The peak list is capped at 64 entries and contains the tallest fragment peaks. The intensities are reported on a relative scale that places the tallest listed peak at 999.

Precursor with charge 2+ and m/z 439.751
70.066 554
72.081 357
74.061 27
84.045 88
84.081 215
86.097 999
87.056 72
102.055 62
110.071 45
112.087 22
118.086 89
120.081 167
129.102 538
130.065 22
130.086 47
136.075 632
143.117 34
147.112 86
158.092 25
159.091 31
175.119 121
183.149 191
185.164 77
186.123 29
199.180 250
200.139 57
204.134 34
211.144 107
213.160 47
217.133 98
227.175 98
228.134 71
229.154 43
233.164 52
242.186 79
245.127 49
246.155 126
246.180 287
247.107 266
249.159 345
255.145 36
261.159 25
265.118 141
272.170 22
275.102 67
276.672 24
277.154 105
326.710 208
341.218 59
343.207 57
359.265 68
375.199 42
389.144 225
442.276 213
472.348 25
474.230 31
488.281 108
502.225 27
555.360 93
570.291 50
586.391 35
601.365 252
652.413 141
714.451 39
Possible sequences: {"EYNLIKV": 0.99}
PTMs: none | Calculated monoisotopic mass: 877.4909 Da | Explained intensity: 40% | Cleavages seen: 5 of 6 | Protein: 4Fe-4S ferredoxin, iron-sulfur binding protein (Moth_1109, Q2RJG6) | Location: 359-365 | Measured neutral mass: 877.487 Da | Order not shown by the fragments: E1-Y2
Fragment matches: imm V 72.081 | imm E-H2O 84.045 | imm K-NH3 84.081 | imm L/I 86.097 | imm N 87.056 | a1 102.055 | y1 118.086 | imm Y 136.075 | y2-NH3 229.154 | y2 246.180 | a2 265.118 | b2-H2O 275.102 | int(NLI) 341.218 | y3 359.265 | b3-H2O 389.144 | y4 472.348 | b4-H2O 502.225 | y5 586.391
Further peaks fit a co-eluting peptide: LIPLVAPR, 2+, precursor 439.79. Ions: y1 175.119 | b2 227.175 | y2 272.170 | y3 343.207 | y4 442.276 | y5 555.360 | y6 652.413

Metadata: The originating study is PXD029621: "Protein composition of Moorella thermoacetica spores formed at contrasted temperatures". The sample material stems from Moorella thermoacetica ATCC 39073. Sample details: strain: ATCC 39073; material: spores; treatment: sporulation at 55 °C; medium: meat liver agar; extract: total spore protein extract. Cleaved with trypsin. Mass spectrometer: Exactive Plus. Fragmentation method: HCD.